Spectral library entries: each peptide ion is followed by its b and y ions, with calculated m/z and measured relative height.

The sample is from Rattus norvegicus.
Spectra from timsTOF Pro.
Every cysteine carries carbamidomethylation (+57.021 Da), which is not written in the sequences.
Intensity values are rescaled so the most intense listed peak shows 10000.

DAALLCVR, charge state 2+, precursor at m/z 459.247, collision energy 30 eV
(802.460, 1747) [y7]
(731.423, 9736) [y6]
(660.386, 3711) [y5]
(547.302, 10000) [y4]
(434.218, 4934) [y3]
(371.193, 2708) [b4]
(274.187, 1354) [y2]
(258.108, 4368) [b3]
(187.071, 4497) [b2]

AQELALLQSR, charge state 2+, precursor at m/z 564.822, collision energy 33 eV
(929.541, 10000) [y8]
(800.499, 3716) [y7]
(739.435, 1757) [b7]
(687.415, 4526) [y6]
(616.378, 5337) [y5]
(503.294, 5068) [y4]
(442.230, 3582) [b4]
(390.210, 3311) [y3]
(329.146, 7568) [b3]

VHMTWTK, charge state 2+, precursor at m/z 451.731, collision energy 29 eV
(803.387, 8887) [y6]
(666.328, 10000) [y5]
(655.302, 2556) [b5]
(535.287, 6333) [y4]
(469.223, 8555) [b4]
(434.240, 7666) [y3]
(237.135, 6221) [b2]

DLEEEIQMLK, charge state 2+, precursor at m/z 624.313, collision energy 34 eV
(1019.508, 9902) [y8]
(890.465, 7549) [y7]
(761.423, 3921) [y6]
(632.380, 8433) [y5]
(519.296, 9214) [y4]
(487.203, 3430) [b4]
(391.237, 10000) [y3]
(358.161, 8037) [b3]

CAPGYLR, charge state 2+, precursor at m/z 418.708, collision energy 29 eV
(676.378, 1528) [y6]
(605.341, 10000) [y5]
(549.213, 186) [b5]
(508.288, 4502) [y4]
(451.266, 923) [y3]
(329.128, 699) [b3]

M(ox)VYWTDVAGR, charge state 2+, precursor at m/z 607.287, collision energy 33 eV
(1066.532, 2996) [y9]
(982.434, 1309) [b8]
(967.463, 5991) [y8]
(804.400, 10000) [y7]
(618.321, 5908) [y6]
(596.254, 1140) [b4]
(517.273, 4895) [y5]
(410.174, 3291) [b3]
(402.246, 2869) [y4]
(247.111, 3923) [b2]

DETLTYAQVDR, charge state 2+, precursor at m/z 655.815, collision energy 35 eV
(1066.553, 2430) [y9]
(965.505, 3845) [y8]
(922.415, 615) [b8]
(852.421, 10000) [y7]
(794.357, 1415) [b7]
(751.373, 8276) [y6]
(588.310, 7383) [y5]
(560.256, 1631) [b5]
(517.273, 6030) [y4]
(459.209, 1508) [b4]
(389.214, 2554) [y3]
(346.124, 1600) [b3]
(290.146, 1230) [y2]
(245.077, 3293) [b2]

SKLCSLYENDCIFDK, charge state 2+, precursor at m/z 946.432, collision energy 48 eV
(1210.541, 2847) [b10]
(1203.499, 4614) [y9]
(981.471, 6538) [b8]
(852.428, 5078) [b7]
(797.350, 5078) [y6]
(689.365, 1923) [b6]
(682.323, 10000) [y5]
(576.281, 3308) [b5]
(522.292, 6152) [y4]
(489.249, 5615) [b4]
(409.208, 3770) [y3]
(262.140, 8076) [y2]

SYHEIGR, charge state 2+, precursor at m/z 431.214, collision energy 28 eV
(774.389, 1021) [y6]
(687.310, 310) [b6]
(630.288, 249) [b5]
(611.326, 8765) [y5]
(517.204, 674) [b4]
(474.267, 10000) [y4]
(388.162, 1805) [b3]
(345.224, 2559) [y3]
(251.103, 276) [b2]
(232.140, 461) [y2]

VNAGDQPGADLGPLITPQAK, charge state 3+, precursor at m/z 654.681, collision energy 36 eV
(1152.662, 5088) [y11]
(1095.506, 3486) [b12]
(1038.485, 1371) [b11]
(1037.635, 3030) [y10]
(925.401, 5312) [b10]
(924.551, 4800) [y9]
(867.530, 3428) [y8]
(810.374, 4285) [b9]
(770.477, 6743) [y7]
(689.390, 1086) [y14++]
(682.315, 2686) [b7]
(657.393, 4229) [y6]
(585.263, 2915) [b6]
(544.309, 3486) [y5]
(462.779, 5371) [y9++]
(457.204, 4399) [b5]
(443.261, 10000) [y4]
(434.269, 4971) [y8++]

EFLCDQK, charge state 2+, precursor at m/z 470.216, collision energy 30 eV
(810.381, 3223) [y6]
(663.313, 5640) [y5]
(550.233, 10000) [b4]
(550.229, 8350) [y4]
(390.202, 1318) [b3]
(390.198, 1172) [y3]
(275.171, 1135) [y2]

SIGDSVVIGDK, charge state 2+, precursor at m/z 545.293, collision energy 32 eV
(889.463, 8252) [y9]
(832.441, 3015) [y8]
(828.446, 4443) [b9]
(717.414, 5161) [y7]
(630.382, 10000) [y6]
(559.272, 3650) [b6]
(531.314, 3730) [y5]
(432.245, 3413) [y4]
(373.172, 9287) [b4]

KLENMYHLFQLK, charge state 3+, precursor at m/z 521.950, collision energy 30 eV
(948.530, 2944) [y7]
(916.435, 4277) [b7]
(785.467, 2500) [y6]
(779.376, 3057) [b6]
(718.374, 3667) [y11++]
(709.368, 4612) [b11++]
(661.832, 5444) [y10++]
(652.826, 4612) [b10++]
(648.408, 2612) [y5]
(616.312, 1333) [b5]
(588.797, 4500) [b9++]
(540.289, 5723) [y8++]
(535.324, 4944) [y4]
(458.721, 10000) [b7++]
(388.255, 2834) [y3]
(371.229, 3223) [b3]